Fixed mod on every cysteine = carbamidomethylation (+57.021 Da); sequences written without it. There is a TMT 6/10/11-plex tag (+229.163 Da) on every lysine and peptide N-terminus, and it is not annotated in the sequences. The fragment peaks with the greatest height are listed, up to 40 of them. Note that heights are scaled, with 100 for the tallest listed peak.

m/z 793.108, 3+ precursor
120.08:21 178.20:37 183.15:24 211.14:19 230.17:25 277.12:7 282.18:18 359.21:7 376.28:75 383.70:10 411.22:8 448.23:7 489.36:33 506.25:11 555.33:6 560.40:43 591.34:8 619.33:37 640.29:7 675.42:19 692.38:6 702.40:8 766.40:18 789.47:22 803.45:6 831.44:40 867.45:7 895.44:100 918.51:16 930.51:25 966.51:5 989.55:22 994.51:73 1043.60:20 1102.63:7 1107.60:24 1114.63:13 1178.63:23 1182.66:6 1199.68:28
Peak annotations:
ion	m/z
y1 +K	376.28
y2 +I	489.36
y3 +A	560.40
y4 +D	675.42
y5 +N	789.47
y6 +E	918.51
y7 +A	989.55
y8 +L	1102.63
y9 +P	1199.68
b1 +E	359.21
b2 +M(+15.99)	506.25
b3 +I	619.33
b4 +F	766.40
b5 +E	895.44
b6 +V	994.51
b7 +L	1107.60
b8 +A	1178.63
y9-NH3	1182.66
b3-CH4SO	555.33
b4-CH4SO	702.40
b5-CH4SO	831.44
b6-CH4SO	930.51
b7-CH4SO	1043.60
b8-CH4SO	1114.63
a3	591.34
a5	867.45
a6	966.51
int. PL-CO	183.15
int. PL	211.14
int. FE	277.12
int. LAP	282.18
int. PLAE	411.22
int. PLAEND	640.29
Imm-F	120.08
tag ion	230.17
Putative peptide: EM(+15.99)IFEVLAPLAENDAIK
Confidence in the match: secure, 99%
Theoretical neutral mass: 2376.3016 Da
Share of listed intensity explained: 93%
Bonds covered: 16 of 16
Precursor neutral mass: 2376.302 Da
Order not shown by the fragments: none

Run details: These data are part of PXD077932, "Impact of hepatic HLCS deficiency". The analysed material came from Mus musculus. Recorded for this sample: run type: fraction series; material: liver; genotype: Hlcs floxed; time: 24 h fasted; tmt mix: eGFP-injected control and iCre-injected Hlcs liver knockout; fraction: 7. The enzyme used for digestion was trypsin. The instrument was Orbitrap Fusion Lumos, and the fragmentation method was HCD.